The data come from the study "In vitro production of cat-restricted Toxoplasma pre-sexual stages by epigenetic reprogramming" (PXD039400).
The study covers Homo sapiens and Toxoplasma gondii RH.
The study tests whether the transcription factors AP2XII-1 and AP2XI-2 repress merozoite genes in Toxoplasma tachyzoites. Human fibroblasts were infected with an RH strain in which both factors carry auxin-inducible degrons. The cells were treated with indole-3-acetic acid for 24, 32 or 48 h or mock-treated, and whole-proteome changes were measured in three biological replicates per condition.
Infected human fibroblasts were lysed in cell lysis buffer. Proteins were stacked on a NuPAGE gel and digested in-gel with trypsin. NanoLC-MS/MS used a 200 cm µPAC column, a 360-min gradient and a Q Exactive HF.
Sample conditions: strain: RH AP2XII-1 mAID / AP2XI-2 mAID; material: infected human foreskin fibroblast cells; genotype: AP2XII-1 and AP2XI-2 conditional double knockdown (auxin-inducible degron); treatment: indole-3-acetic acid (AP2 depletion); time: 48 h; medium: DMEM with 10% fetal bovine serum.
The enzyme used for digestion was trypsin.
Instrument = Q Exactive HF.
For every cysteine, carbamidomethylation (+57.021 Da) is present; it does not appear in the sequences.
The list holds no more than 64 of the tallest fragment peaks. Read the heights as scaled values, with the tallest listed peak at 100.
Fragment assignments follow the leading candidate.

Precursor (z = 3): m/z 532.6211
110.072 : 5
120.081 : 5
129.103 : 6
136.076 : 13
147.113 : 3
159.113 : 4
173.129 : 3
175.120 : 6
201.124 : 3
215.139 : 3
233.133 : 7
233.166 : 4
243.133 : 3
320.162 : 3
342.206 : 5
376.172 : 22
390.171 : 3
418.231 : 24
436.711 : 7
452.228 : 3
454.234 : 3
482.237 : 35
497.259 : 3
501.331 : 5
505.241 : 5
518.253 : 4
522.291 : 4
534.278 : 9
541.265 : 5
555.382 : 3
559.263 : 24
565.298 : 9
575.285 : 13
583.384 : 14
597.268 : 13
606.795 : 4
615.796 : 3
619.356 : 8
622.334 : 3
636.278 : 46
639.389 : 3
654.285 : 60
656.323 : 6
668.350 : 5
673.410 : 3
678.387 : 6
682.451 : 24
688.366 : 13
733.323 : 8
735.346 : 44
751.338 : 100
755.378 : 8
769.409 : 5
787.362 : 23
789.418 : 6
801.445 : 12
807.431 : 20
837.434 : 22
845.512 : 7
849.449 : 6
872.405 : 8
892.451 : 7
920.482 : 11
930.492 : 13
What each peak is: 175.120 [y1 +R]; 482.237 [y4 +SGY]; 597.268 [y5 +D]; 654.285 [y6 +G]; 751.338 [y7 +P]; 376.172 [y7(2+)]; 452.228 [y12(3+)]; 583.384 [b5]; 682.451 [b6 +V]; 845.512 [b7 +Y]; 636.278 [y6-18]; 733.323 [y7-18]; 215.139 [internal-EL-28]; 243.133 [internal-EL]; 342.206 [internal-LVE]; 136.076 [Imm-Y]
Proposed peptide: KLVELVYPGDSGYR [99%]
Modifications: none
Precursor error: +3.7 ppm
Intensity explained: 48%
Bond coverage: 8 of 13
From protein: M16 family peptidase, putative (BN1205_031390, B9QNA3)
Location: 229-242
Precursor neutral mass: 1594.841 Da